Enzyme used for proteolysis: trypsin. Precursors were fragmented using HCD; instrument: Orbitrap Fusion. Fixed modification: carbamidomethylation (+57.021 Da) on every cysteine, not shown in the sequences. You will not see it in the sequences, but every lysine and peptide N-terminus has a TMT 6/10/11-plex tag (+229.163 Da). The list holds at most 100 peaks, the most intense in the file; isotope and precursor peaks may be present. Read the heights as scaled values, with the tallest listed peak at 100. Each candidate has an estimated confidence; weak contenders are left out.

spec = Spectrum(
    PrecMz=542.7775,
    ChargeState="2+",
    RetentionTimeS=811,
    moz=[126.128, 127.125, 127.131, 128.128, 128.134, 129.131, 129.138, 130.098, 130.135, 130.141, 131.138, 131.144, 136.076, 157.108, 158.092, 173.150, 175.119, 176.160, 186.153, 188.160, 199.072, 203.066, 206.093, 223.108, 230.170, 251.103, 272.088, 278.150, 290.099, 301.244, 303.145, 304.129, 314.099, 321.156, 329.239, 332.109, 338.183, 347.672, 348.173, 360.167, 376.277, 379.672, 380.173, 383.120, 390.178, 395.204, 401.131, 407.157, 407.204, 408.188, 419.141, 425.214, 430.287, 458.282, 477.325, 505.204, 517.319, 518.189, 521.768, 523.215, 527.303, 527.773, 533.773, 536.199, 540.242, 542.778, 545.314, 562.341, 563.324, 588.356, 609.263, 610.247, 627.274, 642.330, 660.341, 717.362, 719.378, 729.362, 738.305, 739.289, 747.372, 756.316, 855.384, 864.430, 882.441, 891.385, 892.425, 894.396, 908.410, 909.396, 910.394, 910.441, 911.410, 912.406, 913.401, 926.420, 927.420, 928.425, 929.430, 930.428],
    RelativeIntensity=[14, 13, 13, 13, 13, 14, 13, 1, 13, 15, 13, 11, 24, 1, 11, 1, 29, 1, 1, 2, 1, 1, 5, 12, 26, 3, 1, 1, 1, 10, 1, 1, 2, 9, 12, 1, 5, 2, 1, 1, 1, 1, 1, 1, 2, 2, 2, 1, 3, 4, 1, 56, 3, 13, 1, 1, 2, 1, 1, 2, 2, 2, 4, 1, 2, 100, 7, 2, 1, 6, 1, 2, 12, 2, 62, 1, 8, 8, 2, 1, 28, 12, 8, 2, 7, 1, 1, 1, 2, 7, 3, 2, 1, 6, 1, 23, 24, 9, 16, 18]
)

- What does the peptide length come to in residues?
  Length: 7 residues.

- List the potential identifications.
    VESDSYR (confidence 0.99)

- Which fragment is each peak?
  175.119 y1+; 338.183 y2+; 425.214 y3+; 540.242 y4+; 627.274 y5+; 756.316 y6+; 329.239 b1+; 458.282 b2+; 545.314 b3+; 660.341 b4+; 747.372 b5+; 910.441 b6+; 157.108 y1-H2O+; 158.092 y1-NH3+; 321.156 y2-NH3+; 407.204 y3-H2O+; 408.188 y3-NH3+; 523.215 y4-NH3+; 609.263 y5-H2O+; 610.247 y5-NH3+; 738.305 y6-H2O+; 739.289 y6-NH3+; 527.303 b3-H2O+; 642.330 b4-H2O+; 729.362 b5-H2O+; 892.425 b6-H2O+; 301.244 a1+; 430.287 a2+; 517.319 a3+; 719.378 a5+; 882.441 a6+; 533.773 prec-H2O++; 542.778 prec++; 203.066 int. SD; 223.108 int. SY-CO; 251.103 int. SY; 272.088 int. SDS-H2O; 290.099 int. SDS; 314.099 int. ESD-H2O; 332.109 int. ESD; 419.141 int. ESDS; 136.076 immonium Y; 230.170 tag ion; 126.128 tag reporter; 127.125 tag reporter; 127.131 tag reporter; 128.128 tag reporter; 128.134 tag reporter; 129.131 tag reporter; 129.138 tag reporter; 130.135 tag reporter; 130.141 tag reporter; 131.138 tag reporter; 131.144 tag reporter

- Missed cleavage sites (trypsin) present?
  No.

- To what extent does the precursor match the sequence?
  The m/z calculates to 542.7772, so the error is +0.5 ppm.

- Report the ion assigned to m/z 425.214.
  m/z 425.214 is identified as y3+, representing the last 3 residues (SYR), charge 1+.